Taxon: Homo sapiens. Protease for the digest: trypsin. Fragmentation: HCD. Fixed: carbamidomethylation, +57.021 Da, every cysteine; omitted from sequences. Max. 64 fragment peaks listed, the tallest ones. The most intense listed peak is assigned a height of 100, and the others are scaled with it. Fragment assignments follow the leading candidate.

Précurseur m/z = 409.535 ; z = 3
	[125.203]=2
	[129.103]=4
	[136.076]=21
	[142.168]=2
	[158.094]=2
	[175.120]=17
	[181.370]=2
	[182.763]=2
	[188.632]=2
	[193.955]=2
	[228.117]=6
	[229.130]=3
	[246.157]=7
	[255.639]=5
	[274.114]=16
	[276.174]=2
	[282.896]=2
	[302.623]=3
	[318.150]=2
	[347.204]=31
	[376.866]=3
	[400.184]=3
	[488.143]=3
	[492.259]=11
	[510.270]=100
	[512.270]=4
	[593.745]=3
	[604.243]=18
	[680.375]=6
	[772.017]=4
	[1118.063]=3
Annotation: 175.120 (y1+) | 246.157 (y2+) | 347.204 (y3+) | 510.270 (y4+) | 255.639 (y4++) | 680.375 (y6+) | 400.184 (b4+) | 604.243 (b6+) | 158.094 (y1-NH3+) | 229.130 (y2-NH3+) | 492.259 (y4-H2O+) | 318.150 (internal-M(ox)GL) | 136.076 (immonium Y)
Possible peptides:
- VQDGM(ox)GLYTAR (near certain)
Theoretical neutral mass: 1225.5761 Da; Intensity explained: 77%; Bonds covered: 7 of 10; Protein's organism: Homo sapiens